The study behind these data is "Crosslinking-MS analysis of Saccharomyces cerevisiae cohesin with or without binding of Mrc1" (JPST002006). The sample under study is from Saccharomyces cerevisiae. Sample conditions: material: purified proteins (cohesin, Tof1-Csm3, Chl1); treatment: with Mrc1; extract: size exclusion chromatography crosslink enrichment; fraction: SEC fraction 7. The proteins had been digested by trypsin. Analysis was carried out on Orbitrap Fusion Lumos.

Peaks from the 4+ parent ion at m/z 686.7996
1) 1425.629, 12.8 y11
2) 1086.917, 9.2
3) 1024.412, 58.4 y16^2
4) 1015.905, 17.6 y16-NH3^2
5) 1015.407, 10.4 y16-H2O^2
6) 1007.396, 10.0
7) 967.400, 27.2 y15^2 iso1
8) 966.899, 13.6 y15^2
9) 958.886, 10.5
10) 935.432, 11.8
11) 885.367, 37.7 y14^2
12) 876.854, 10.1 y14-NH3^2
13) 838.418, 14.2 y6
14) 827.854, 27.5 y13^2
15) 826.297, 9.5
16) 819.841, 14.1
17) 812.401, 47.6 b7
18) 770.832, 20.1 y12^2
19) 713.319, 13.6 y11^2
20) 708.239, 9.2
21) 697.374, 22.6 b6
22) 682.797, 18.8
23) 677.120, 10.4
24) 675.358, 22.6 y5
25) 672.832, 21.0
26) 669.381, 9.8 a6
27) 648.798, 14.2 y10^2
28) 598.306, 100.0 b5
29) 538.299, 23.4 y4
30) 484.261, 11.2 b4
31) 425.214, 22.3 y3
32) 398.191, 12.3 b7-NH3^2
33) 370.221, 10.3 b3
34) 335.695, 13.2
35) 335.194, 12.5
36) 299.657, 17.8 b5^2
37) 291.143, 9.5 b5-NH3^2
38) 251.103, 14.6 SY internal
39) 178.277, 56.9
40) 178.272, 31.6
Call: RNVNNVDYDNDEDDDIYHLSYR
How sure: 99%
Alternatives: none close
PTMs: none
Chemical formula: C115H166N34O45
Precursor error: -1.9 ppm
Bond coverage: 14 of 21
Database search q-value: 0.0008
Organism: Saccharomyces cerevisiae
Measured neutral mass: 2743.169 Da
Stretches of unproven order: R1-V3, D13-I16, S20-R22